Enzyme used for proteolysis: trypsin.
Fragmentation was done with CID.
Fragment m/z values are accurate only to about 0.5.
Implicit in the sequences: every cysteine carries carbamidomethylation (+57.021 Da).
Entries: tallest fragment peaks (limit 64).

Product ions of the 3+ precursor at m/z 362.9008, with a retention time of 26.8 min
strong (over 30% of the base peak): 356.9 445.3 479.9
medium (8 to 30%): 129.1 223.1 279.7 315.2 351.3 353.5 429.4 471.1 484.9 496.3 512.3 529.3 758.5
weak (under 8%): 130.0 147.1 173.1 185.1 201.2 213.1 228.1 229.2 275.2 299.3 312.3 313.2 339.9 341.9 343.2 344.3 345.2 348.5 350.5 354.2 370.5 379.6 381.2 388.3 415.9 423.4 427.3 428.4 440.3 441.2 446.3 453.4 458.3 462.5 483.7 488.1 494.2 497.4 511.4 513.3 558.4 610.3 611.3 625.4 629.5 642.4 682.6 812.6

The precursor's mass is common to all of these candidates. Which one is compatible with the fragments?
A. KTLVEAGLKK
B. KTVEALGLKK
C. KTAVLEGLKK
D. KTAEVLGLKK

KTVEALGLKK, listed as B. Matched fragment ions of the b and y series: 12 for A, 20 for B, 13 for C and 14 for D.

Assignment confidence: 99%
Annotation: 147.1 -> y1; 275.2 -> y2; 388.3 -> y3; 445.3 -> y4; 223.1 -> y4 2+; 558.4 -> y5; 279.7 -> y5 2+; 629.5 -> y6; 315.2 -> y6 2+; 758.5 -> y7; 429.4 -> y8 2+; 479.9 -> y9 2+; 458.3 -> b4; 529.3 -> b5; 642.4 -> b6; 812.6 -> b8; 129.1 -> y1-H2O; 427.3 -> y4-H2O; 440.3 -> b4-H2O; 441.2 -> b4-NH3; 512.3 -> b5-NH3; 471.1 -> b9 2+ or y9-H2O 2+; 356.9 -> prec-H2O 3+; 446.3 -> y4 13C; 513.3 -> b5-NH3 13C